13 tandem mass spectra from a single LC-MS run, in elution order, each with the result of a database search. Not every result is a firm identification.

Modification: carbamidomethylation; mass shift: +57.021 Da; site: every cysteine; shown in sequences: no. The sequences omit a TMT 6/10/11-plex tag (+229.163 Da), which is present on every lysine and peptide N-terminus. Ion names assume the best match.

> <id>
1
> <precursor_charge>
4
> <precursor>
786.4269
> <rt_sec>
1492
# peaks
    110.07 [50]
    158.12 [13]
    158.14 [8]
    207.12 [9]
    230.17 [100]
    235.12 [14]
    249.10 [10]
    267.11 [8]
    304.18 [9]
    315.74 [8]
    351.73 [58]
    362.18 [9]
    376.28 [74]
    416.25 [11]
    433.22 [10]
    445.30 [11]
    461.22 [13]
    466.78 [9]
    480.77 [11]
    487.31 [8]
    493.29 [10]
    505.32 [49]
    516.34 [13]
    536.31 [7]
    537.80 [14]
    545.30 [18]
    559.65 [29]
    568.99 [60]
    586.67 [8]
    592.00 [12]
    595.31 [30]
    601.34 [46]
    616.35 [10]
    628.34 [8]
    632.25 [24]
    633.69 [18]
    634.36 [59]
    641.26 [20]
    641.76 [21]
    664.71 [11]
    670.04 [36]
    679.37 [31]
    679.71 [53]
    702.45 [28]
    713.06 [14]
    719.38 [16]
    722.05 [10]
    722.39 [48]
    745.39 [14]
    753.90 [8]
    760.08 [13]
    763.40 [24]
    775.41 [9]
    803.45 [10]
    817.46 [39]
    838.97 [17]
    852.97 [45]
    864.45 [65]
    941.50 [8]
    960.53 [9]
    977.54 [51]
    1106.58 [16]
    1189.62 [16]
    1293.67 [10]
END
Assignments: 376.28 -> y_1; 505.32 -> y_2; 634.36 -> y_3; 763.40 -> y_4; 864.45 -> y_5; 977.54 -> y_6; 1106.58 -> y_7; 719.38 -> y_10²⁺; 702.45 -> b_2; 351.73 -> b_2²⁺; 416.25 -> b_3²⁺; 960.53 -> b_4; 480.77 -> b_4²⁺; 537.80 -> b_5²⁺; 1189.62 -> b_6; 595.31 -> b_6²⁺; 817.46 -> b_8²⁺; 545.30 -> b_8³⁺; 852.97 -> b_9²⁺; 568.99 -> b_9³⁺; 601.34 -> b_10³⁺; 633.69 -> b_11³⁺; 679.37 -> b_12³⁺; 722.39 -> b_13³⁺; 760.08 -> b_14³⁺; 487.31 -> y_2-H2O; 616.35 -> y_3-H2O; 745.39 -> y_4-H2O; 207.12 -> int(PH-CO); 235.12 -> int(PH); 249.10 -> int(HE-H2O); 267.11 -> int(HE); 445.30 -> int(SK); 461.22 -> int(PPHE); 516.34 -> int(SKA); 110.07 -> imm H; 230.17 -> cleaved tag; 679.71 -> b_12³⁺ 13C
First choice: KDEENDSKAPPHELTEEEK isolated at M+1 (0.99)
Organism: Mus musculus

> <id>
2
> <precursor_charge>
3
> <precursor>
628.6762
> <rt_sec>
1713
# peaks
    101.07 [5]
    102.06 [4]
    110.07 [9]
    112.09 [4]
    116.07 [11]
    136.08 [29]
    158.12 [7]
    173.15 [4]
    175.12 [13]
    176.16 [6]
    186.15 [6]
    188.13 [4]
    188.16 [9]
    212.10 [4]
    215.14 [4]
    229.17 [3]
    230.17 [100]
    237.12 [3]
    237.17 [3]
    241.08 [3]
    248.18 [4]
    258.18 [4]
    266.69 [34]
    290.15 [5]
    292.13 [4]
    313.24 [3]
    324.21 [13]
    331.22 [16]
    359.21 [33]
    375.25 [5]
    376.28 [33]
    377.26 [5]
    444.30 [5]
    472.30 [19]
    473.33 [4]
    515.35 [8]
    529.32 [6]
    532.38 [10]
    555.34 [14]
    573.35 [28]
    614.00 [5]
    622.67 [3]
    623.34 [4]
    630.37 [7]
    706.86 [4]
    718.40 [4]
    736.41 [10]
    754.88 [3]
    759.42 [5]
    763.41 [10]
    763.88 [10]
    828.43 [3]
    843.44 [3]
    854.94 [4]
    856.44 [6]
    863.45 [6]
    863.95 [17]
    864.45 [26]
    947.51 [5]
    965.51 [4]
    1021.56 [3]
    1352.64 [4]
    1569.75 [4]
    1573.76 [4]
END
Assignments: 376.28 -> y_1; 532.38 -> y_2; 266.69 -> y_2²⁺; 324.21 -> y_3²⁺; 706.86 -> y_9²⁺; 763.41 -> y_10²⁺; 359.21 -> b_1; 472.30 -> b_2; 573.35 -> b_3; 736.41 -> b_4; 965.51 -> b_6; 1352.64 -> b_9; 754.88 -> b_10²⁺; 515.35 -> y_2-NH3; 258.18 -> y_2-NH3²⁺; 630.37 -> y_3-NH3; 759.42 -> y_4-NH3; 555.34 -> b_3-H2O; 718.40 -> b_4-H2O; 947.51 -> b_6-H2O; 331.22 -> a_1; 444.30 -> a_2; 622.67 -> precursor-H2O³⁺; 215.14 -> int(LT); 292.13 -> int(YQ); 101.07 -> imm Q; 102.06 -> imm E; 112.09 -> imm R-NH3; 136.08 -> imm Y; 230.17 -> cleaved tag
First choice: ELTYQTE(me)EDRK (0.75) or ELTYQTEE(me)DRK (0.15)
Same sequence; the site is what is uncertain.

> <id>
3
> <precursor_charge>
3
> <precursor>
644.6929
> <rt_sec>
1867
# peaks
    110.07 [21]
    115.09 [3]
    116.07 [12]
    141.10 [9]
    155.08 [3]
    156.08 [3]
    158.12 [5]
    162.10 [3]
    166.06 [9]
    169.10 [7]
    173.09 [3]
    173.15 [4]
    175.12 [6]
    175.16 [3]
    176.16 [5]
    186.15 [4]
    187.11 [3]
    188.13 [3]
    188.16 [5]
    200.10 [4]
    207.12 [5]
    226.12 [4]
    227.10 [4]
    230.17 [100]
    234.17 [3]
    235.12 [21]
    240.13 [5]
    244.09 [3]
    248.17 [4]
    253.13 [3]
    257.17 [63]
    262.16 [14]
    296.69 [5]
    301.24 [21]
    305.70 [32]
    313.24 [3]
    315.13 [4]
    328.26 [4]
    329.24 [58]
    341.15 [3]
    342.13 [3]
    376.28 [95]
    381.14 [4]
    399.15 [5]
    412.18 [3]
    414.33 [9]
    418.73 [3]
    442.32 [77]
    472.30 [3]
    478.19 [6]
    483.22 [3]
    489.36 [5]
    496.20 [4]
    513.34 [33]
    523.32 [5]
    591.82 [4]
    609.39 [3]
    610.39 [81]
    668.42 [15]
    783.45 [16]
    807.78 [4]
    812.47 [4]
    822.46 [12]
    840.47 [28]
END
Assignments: 376.28 -> y_1; 513.34 -> y_2; 257.17 -> y_2²⁺; 610.39 -> y_3; 305.70 -> y_3²⁺; 329.24 -> b_1; 442.32 -> b_2; 668.42 -> b_4; 783.45 -> b_5; 840.47 -> b_6; 418.73 -> y_5-NH3²⁺; 822.46 -> b_6-H2O; 301.24 -> a_1; 414.33 -> a_2; 812.47 -> a_6; 141.10 -> int(PA-CO); 155.08 -> int(GP); 169.10 -> int(PA); 200.10 -> int(AQ); 207.12 -> int(PH-CO); 226.12 -> int(GPA); 227.10 -> int(PE); 235.12 -> int(PH); 240.13 -> int(PAA); 244.09 -> int(QD); 315.13 -> int(AQD); 341.15 -> int(QDP); 342.13 -> int(PEN(deam)); 399.15 -> int(PEN(deam)G); 412.18 -> int(AQDP); 483.22 -> int(PAAQD); 496.20 -> int(PEN(deam)GP); 110.07 -> imm H; 230.17 -> cleaved tag
First choice: VIPEN(deam)GPAAQDPHK (0.99)
Organism: Mus musculus

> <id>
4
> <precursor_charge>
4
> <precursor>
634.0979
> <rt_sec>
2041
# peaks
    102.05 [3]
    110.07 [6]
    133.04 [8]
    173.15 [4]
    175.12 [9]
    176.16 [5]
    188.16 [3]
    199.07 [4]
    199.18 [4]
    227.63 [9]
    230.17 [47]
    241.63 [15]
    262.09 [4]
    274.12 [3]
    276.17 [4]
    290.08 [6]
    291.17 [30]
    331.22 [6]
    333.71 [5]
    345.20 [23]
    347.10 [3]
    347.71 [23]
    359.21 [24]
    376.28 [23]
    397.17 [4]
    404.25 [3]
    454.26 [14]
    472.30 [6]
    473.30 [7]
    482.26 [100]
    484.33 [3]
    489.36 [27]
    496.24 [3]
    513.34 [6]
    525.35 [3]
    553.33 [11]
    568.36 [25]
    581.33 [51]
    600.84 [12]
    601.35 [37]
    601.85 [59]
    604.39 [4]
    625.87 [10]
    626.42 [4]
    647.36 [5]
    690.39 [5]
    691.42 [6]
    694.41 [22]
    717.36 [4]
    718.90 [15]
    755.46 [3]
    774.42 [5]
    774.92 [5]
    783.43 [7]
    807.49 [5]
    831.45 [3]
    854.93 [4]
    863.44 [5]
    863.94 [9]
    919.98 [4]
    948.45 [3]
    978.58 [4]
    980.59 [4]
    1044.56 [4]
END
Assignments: 376.28 -> y_1; 489.36 -> y_2; 604.39 -> y_3; 691.42 -> y_4; 568.36 -> y_6²⁺; 625.87 -> y_7²⁺; 690.39 -> y_8²⁺; 718.90 -> y_9²⁺; 783.43 -> y_10²⁺; 863.44 -> y_11²⁺; 919.98 -> y_12²⁺; 345.20 -> b_1; 482.26 -> b_2; 241.63 -> b_2²⁺; 581.33 -> b_3; 291.17 -> b_3²⁺; 694.41 -> b_4; 347.71 -> b_4²⁺; 807.49 -> b_5; 404.25 -> b_5²⁺; 774.42 -> y_10-H2O²⁺; 854.93 -> y_11-NH3²⁺; 454.26 -> a_2; 553.33 -> a_3; 262.09 -> int(CE-CO); 274.12 -> int(LC); 290.08 -> int(CE); 347.10 -> int(CEG); 647.36 -> int(DSKS); 102.05 -> imm E; 110.07 -> imm H; 133.04 -> imm C(cam); 230.17 -> cleaved tag; 774.92 -> y_10-H2O²⁺ 13C; 863.94 -> y_11²⁺ 13C
First choice: DHVLLCEGEDSKSDLK isolated at M+1 (0.99)

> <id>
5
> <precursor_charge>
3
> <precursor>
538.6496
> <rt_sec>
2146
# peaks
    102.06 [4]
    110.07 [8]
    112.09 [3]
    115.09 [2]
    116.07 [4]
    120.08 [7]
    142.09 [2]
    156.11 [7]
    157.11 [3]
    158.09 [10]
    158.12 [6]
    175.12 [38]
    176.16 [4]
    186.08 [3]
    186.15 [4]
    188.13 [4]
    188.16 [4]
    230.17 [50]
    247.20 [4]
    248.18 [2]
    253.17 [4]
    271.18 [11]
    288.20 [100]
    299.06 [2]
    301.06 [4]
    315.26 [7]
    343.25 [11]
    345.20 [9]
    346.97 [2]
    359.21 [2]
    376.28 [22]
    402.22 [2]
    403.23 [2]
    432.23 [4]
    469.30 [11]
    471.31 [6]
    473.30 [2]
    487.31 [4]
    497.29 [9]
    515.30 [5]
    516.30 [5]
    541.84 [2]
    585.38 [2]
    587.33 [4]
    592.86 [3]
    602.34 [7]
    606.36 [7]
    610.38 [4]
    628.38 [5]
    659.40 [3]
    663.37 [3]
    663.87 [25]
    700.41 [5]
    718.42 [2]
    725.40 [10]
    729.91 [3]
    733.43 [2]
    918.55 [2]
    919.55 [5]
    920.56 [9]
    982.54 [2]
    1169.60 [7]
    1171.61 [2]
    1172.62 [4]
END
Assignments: 175.12 -> y_1; 288.20 -> y_2; 403.23 -> y_3; 345.20 -> b_1; 402.22 -> b_2; 515.30 -> b_3; 725.40 -> b_5; 541.84 -> b_6²⁺; 606.36 -> b_7²⁺; 663.87 -> b_8²⁺; 157.11 -> y_1-H2O; 158.09 -> y_1-NH3; 271.18 -> y_2-NH3; 497.29 -> b_3-H2O; 610.38 -> b_4-H2O; 487.31 -> a_3; 602.34 -> int(KED); 102.06 -> imm E; 112.09 -> imm R-NH3; 230.17 -> cleaved tag
First choice: DGIID(-h2o)KEDLR (0.80)

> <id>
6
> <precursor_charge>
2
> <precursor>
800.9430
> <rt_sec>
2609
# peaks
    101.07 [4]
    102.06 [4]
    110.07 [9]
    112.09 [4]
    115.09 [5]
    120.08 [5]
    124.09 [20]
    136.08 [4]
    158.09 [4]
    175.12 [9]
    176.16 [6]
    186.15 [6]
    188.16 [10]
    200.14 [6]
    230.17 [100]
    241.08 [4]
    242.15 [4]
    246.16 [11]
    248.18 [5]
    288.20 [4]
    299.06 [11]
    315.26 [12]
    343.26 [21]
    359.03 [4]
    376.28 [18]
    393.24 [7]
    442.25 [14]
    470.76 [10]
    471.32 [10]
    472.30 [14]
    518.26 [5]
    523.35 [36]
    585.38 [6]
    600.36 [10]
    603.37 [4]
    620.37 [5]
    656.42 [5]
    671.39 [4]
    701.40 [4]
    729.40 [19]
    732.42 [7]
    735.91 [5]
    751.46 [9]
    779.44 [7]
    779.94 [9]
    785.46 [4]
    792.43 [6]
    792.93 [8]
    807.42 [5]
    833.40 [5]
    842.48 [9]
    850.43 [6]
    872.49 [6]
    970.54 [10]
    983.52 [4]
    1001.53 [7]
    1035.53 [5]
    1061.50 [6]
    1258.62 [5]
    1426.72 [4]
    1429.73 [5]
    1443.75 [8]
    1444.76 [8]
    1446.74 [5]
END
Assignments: 175.12 -> y_1; 518.26 -> y_4; 1001.53 -> y_9; 1258.62 -> y_11; 343.26 -> b_1; 472.30 -> b_2; 600.36 -> b_3; 671.39 -> b_4; 970.54 -> b_7; 158.09 -> y_1-NH3; 983.52 -> y_9-H2O; 315.26 -> a_1; 792.43 -> precursor-NH3²⁺; 101.07 -> imm Q; 102.06 -> imm E; 112.09 -> imm R-NH3; 230.17 -> cleaved tag; 792.93 -> precursor-NH3²⁺ 13C
First choice: LQ(deam)QAVAELEVDR (0.80) or LQQ(deam)AVAELEVDR (0.20)
Same sequence; the site is what is uncertain.
Organism: Mus musculus

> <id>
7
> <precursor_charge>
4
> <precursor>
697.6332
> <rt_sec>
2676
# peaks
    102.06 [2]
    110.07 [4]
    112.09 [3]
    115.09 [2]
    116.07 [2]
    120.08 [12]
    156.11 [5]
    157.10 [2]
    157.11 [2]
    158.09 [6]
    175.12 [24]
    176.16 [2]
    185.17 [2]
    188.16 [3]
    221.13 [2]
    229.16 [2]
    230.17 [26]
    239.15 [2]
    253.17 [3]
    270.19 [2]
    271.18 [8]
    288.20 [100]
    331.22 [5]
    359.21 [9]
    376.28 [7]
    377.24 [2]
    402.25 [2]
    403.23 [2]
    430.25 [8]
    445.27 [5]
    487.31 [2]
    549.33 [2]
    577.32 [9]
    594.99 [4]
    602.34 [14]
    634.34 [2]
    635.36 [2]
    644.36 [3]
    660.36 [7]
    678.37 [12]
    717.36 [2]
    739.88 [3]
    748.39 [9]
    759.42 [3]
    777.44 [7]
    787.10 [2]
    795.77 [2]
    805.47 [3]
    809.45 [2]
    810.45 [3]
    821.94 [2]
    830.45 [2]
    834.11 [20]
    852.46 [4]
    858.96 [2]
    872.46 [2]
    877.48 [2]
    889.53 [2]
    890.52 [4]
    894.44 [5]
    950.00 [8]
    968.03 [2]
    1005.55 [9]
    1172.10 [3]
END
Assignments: nothing assigned
First choice: unassigned

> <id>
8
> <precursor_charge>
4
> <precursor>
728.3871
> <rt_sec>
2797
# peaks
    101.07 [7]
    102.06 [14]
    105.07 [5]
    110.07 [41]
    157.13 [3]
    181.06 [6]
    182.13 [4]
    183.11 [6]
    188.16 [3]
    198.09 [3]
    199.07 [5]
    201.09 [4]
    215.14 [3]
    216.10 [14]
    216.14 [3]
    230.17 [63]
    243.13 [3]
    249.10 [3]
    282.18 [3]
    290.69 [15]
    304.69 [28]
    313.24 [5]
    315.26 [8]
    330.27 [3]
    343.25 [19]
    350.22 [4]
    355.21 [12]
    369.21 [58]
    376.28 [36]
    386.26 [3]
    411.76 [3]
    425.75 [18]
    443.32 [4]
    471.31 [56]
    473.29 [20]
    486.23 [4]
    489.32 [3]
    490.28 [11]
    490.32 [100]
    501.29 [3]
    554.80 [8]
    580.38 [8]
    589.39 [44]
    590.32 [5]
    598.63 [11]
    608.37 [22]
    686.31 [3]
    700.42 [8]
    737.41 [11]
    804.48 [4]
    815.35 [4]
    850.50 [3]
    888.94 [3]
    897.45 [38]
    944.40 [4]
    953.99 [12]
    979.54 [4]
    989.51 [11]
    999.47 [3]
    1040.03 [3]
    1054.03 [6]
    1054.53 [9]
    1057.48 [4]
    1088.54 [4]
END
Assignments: 376.28 -> y_1; 490.32 -> y_2; 589.39 -> y_3; 804.48 -> y_5; 343.25 -> b_1; 471.31 -> b_2; 608.37 -> b_3; 304.69 -> b_3²⁺; 737.41 -> b_4; 369.21 -> b_4²⁺; 850.50 -> b_5; 425.75 -> b_5²⁺; 979.54 -> b_6; 490.28 -> b_6²⁺; 554.80 -> b_7²⁺; 590.32 -> b_8²⁺; 897.45 -> b_13²⁺; 598.63 -> b_13³⁺; 953.99 -> b_14²⁺; 989.51 -> b_15²⁺; 1054.03 -> b_16²⁺; 473.29 -> y_2-NH3; 700.42 -> y_4-NH3; 888.94 -> b_13-NH3²⁺; 1088.54 -> b_17-H2O²⁺; 315.26 -> a_1; 443.32 -> a_2; 580.38 -> a_3; 198.09 -> int(SQ-H2O); 201.09 -> int(EA); 215.14 -> int(EL-CO); 216.10 -> int(SQ); 243.13 -> int(EL); 486.23 -> int(E(me)RAD); 101.07 -> imm Q; 102.06 -> imm E; 110.07 -> imm H; 230.17 -> cleaved tag; 1054.53 -> b_16²⁺ 13C
First choice: IQHELEEAEE(me)RADIAESQVNK (0.25) or LQHELEEAEE(me)RADIAESQVNK (0.25) or IQHELEEAE(me)ERADIAESQVNK (0.25) or IQHELEEAEERAD(me)IAESQVNK (0.05)

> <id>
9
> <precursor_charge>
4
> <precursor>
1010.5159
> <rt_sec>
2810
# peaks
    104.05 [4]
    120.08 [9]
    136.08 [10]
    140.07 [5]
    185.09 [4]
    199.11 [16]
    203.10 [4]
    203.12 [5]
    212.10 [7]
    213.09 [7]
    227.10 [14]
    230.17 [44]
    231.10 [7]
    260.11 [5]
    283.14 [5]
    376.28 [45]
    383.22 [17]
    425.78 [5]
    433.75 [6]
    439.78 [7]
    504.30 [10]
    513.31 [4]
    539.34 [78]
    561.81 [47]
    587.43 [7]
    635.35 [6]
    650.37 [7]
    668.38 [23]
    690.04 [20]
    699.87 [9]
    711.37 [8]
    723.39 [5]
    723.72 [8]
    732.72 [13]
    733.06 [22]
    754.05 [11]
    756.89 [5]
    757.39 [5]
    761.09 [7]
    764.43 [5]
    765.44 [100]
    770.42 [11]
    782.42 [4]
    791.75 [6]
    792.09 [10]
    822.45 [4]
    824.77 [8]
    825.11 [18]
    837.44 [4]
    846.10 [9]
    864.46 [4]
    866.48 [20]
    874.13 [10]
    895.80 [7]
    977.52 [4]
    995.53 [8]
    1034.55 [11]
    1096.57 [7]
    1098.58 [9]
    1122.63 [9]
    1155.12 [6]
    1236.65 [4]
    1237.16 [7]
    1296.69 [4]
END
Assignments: 376.28 -> y_1; 539.34 -> y_2; 668.38 -> y_3; 765.44 -> y_4; 383.22 -> y_4²⁺; 866.48 -> y_5; 433.75 -> y_5²⁺; 995.53 -> y_6; 1096.57 -> y_7; 587.43 -> b_1; 439.78 -> b_3²⁺; 504.30 -> b_4²⁺; 1122.63 -> b_5; 561.81 -> b_5²⁺; 635.35 -> b_6²⁺; 699.87 -> b_7²⁺; 756.89 -> b_8²⁺; 650.37 -> y_3-H2O; 977.52 -> y_6-H2O; 199.11 -> int(TP); 203.10 -> int(TE-CO); 213.09 -> int(TE-H2O); 227.10 -> int(PE); 231.10 -> int(TE); 104.05 -> imm M; 120.08 -> imm F; 136.08 -> imm Y; 230.17 -> cleaved tag; 757.39 -> b_8²⁺ 13C
First choice: KYQEDFENMKDQIYFM(ox)QTETPEYK isolated at M+1 (0.55) or KYQEDFENM(ox)KDQIYFMQTETPEYK isolated at M+1 (0.40)
Same sequence; the site is what is uncertain.

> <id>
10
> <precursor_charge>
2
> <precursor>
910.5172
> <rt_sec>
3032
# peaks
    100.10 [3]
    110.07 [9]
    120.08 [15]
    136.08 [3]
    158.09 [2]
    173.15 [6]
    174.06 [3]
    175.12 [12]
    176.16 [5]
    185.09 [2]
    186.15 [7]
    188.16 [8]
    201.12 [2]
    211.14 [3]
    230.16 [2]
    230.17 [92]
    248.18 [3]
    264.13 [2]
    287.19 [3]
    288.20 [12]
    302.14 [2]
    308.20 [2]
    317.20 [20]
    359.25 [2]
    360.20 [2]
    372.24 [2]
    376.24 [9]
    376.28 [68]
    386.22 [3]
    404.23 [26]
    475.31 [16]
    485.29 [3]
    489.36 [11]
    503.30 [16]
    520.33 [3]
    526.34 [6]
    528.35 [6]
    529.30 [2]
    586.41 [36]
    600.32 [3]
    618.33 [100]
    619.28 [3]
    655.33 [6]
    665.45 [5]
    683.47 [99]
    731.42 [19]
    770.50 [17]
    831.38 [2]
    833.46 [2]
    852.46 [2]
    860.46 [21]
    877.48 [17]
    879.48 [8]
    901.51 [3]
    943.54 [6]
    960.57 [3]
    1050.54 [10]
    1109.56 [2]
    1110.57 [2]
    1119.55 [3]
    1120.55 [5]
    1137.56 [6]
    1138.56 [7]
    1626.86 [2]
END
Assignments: 376.28 -> y_1; 489.36 -> y_2; 586.41 -> y_3; 683.47 -> y_4; 770.50 -> y_5; 960.57 -> y_6; 317.20 -> b_1; 404.23 -> b_2; 503.30 -> b_3; 618.33 -> b_4; 731.42 -> b_5; 860.46 -> b_6; 1050.54 -> b_7; 1137.56 -> b_8; 359.25 -> y_1-NH3; 665.45 -> y_4-H2O; 943.54 -> y_6-NH3; 386.22 -> b_2-H2O; 485.29 -> b_3-H2O; 600.32 -> b_4-H2O; 1119.55 -> b_8-H2O; 376.24 -> a_2; 475.31 -> a_3; 1109.56 -> a_8; 901.51 -> precursor-H2O²⁺; 185.09 -> int(SP); 211.14 -> int(PL); 302.14 -> int(SVD); 308.20 -> int(PPL); 230.17 -> cleaved tag; 1110.57 -> a_8 13C; 1138.56 -> b_8 13C
First choice: SSVDLEW(kyn)SPPLK (0.90)
Organism: Mus musculus

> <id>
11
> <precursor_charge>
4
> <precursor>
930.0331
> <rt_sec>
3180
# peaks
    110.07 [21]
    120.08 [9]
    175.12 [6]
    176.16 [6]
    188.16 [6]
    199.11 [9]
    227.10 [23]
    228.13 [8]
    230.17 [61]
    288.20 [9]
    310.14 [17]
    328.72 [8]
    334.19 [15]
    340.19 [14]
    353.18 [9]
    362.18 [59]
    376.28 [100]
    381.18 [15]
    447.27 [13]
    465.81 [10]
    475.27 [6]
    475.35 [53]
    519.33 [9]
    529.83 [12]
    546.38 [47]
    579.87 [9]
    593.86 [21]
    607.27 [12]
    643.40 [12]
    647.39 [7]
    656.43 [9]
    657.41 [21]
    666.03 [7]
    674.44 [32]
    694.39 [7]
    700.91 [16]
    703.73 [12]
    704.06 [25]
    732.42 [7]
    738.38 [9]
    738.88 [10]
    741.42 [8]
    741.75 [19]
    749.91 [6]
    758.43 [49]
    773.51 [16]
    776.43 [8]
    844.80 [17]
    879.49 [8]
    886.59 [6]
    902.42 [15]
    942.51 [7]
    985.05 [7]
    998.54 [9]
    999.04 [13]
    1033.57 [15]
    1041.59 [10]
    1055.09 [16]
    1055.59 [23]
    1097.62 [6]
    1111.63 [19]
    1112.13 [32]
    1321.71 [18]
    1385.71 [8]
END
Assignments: 376.28 -> y_1; 475.35 -> y_2; 546.38 -> y_3; 674.44 -> y_4; 773.51 -> y_5; 886.59 -> y_6; 902.42 -> b_5; 738.38 -> b_8²⁺; 998.54 -> b_10²⁺; 666.03 -> b_10³⁺; 1055.09 -> b_11²⁺; 703.73 -> b_11³⁺; 1111.63 -> b_12²⁺; 741.42 -> b_12³⁺; 656.43 -> y_4-H2O; 657.41 -> y_4-NH3; 310.14 -> int(PPD); 340.19 -> int(PEL); 381.18 -> int(PPDA); 607.27 -> int(PPDAPE); 230.17 -> cleaved tag; 704.06 -> b_11³⁺ 13C; 738.88 -> b_8²⁺ 13C; 741.75 -> b_12³⁺ 13C; 999.04 -> b_10²⁺ 13C; 1055.59 -> b_11²⁺ 13C; 1112.13 -> b_12²⁺ 13C
First choice: QNWEDTKDKYLLPPDAPELVQAVK isolated at M+3 (0.90)

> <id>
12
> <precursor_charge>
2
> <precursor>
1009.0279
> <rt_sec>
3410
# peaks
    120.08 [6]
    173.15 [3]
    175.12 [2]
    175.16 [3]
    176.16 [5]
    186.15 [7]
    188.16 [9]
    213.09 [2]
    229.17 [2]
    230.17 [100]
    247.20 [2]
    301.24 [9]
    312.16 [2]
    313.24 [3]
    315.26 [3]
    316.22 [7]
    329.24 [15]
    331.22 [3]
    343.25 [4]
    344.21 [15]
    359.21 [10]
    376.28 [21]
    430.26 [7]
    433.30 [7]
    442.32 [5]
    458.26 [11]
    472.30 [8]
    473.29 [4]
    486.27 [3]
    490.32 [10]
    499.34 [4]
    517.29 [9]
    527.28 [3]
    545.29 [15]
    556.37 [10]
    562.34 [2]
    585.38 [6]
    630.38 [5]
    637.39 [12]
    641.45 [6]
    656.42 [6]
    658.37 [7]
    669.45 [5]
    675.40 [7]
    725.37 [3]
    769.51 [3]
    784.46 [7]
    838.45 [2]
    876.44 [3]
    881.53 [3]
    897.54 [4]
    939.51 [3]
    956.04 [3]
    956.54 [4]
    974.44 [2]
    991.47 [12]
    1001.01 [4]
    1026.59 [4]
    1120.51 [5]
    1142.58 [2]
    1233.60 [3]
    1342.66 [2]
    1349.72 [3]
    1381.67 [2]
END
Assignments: 376.28 -> y_1; 490.32 -> y_2; 637.39 -> y_3; 784.46 -> y_4; 897.54 -> y_5; 1026.59 -> y_6; 344.21 -> b_1; 458.26 -> b_2; 545.29 -> b_3; 658.37 -> b_4; 876.44 -> b_5; 991.47 -> b_6; 1120.51 -> b_7; 1233.60 -> b_8; 473.29 -> y_2-NH3; 1342.66 -> y_8-NH3; 527.28 -> b_3-H2O; 974.44 -> b_6-NH3; 316.22 -> a_1; 430.26 -> a_2; 517.29 -> a_3; 630.38 -> a_4; 120.08 -> imm F; 230.17 -> cleaved tag
First choice: NNSIW(diox)DELFFNK (0.90)
Organism: Mus musculus

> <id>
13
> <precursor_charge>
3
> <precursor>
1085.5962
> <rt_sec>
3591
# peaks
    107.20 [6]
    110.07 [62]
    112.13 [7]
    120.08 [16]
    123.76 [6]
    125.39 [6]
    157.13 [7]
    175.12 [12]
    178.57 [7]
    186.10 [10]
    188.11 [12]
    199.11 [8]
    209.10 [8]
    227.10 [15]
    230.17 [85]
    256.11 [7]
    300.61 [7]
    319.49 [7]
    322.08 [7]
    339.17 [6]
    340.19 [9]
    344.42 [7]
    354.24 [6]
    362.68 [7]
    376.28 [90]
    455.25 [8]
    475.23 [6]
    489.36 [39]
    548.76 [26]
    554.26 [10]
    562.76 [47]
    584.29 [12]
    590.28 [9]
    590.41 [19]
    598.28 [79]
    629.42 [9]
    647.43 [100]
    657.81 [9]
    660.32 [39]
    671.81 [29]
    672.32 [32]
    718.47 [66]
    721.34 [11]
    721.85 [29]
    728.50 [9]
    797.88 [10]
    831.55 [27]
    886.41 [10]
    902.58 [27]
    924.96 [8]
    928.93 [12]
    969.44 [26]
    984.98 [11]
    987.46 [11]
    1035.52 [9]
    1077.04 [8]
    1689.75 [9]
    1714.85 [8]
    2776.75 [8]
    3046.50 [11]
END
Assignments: nothing assigned
First choice: no confident match

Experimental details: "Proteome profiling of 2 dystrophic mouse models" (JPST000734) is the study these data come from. The sample was prepared from Mus musculus. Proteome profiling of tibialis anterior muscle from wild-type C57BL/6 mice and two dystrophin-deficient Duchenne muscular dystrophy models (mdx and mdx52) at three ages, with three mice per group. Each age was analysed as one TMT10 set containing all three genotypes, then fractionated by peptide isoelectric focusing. Sample details: strain: C57BL/6 background; material: tibialis anterior muscle; health: mixed: healthy and Duchenne muscular dystrophy models; time: 80 weeks of age; multiplexed genotypes: wild type, mdx, mdx52 (3 mice each); fraction: IEF fraction 45. The proteins were cleaved with trypsin. These are HCD spectra acquired on Q Exactive.